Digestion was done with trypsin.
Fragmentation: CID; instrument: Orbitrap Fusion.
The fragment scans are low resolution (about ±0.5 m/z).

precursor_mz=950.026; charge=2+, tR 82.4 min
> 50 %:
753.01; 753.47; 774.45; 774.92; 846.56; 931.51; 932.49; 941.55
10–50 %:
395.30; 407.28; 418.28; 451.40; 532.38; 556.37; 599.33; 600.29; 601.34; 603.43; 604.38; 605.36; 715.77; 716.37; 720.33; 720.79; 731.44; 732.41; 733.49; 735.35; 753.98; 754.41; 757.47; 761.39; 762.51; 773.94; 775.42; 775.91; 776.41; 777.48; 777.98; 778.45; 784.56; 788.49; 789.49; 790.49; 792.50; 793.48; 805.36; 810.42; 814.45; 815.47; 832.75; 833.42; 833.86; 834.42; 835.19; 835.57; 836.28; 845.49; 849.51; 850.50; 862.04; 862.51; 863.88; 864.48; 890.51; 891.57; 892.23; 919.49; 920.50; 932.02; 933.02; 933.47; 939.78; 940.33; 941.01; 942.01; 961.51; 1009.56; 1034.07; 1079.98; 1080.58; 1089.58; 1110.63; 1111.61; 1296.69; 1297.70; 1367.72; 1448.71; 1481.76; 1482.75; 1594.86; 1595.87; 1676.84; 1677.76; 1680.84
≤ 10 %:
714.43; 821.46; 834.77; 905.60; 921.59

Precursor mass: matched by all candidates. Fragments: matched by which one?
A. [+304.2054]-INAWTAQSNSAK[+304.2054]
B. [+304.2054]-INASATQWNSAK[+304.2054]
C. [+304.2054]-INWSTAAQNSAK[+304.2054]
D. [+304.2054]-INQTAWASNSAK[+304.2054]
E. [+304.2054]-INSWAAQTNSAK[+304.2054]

Best fit: A
b and y ions with a match: 15 for A, 11 for B, 7 for C, 10 for D and 7 for E.

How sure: confident
Fragment ions: 418.28 = b(1), 451.40 = y(1), 532.38 = b(2), 603.43 = b(3), 604.38 = b(3) 13C, 761.39 = a(4), 789.49 = b(4), 790.49 = b(4) 13C, 792.50 = y(5)-H2O, 810.42 = y(5), 862.51 = a(5), 890.51 = b(5), 920.50 = y(6)-H2O, 921.59 = y(6)-H2O 13C, 941.01 = prec-H2O^2+, 942.01 = prec-NH3^2+, 961.51 = b(6), 1009.56 = y(7), 1089.58 = b(7), 1110.63 = y(8), 1111.61 = y(8) 13C, 1296.69 = y(9), 1297.70 = y(9) 13C, 1367.72 = y(10), 1448.71 = b(11), 1481.76 = y(11), 1482.75 = y(11) 13C